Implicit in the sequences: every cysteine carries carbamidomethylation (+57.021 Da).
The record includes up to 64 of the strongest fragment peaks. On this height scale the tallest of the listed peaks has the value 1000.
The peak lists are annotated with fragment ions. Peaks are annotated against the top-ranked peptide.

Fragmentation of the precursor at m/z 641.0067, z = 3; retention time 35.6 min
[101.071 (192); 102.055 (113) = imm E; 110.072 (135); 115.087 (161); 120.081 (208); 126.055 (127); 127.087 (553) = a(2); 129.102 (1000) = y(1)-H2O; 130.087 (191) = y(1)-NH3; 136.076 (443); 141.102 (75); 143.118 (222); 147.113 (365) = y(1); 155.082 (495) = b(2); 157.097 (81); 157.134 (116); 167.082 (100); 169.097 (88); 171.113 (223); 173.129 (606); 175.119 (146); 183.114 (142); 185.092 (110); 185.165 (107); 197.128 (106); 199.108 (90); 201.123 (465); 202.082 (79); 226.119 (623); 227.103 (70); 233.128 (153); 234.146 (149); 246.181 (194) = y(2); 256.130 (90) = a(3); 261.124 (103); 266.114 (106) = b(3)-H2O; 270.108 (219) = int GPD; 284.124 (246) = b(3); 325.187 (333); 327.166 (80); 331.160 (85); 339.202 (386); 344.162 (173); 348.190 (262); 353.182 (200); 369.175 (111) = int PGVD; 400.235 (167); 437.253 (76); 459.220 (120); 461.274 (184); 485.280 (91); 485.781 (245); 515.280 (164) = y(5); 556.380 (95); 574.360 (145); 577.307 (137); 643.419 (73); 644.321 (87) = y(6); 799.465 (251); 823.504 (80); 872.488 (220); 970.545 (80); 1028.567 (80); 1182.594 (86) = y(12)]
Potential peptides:
  GPEVDLKGPGVDIEGPDVK (prob. 90%)
Modifications: none | Share of listed intensity explained: 32% | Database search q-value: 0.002 | Protein: AHNAK nucleoprotein (AHNAK, A0ABI8ARF9) | Location: 4790-4808 | Protein's organism: Felis catus | Observed mass: 1919.998 Da | Stretches of unproven order: G1-P2, V4-K7, G8-I13, G15-D17
Another precursor seems to contribute: LSGSNPYTTVTPQIINSK, charge 3, m/z 640.67; its peaks: 201.123: b(2), 234.146: y(2), 348.190: y(3), 459.220: b(5), 461.274: y(4), 799.465: y(7)

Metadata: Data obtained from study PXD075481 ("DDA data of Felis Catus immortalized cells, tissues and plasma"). Sample source (organism): Felis catus. The sample: material: brain tissue; health: healthy. Digestion was done with trypsin. Mass spectrometer: Q Exactive HF. Fragmentation method: HCD.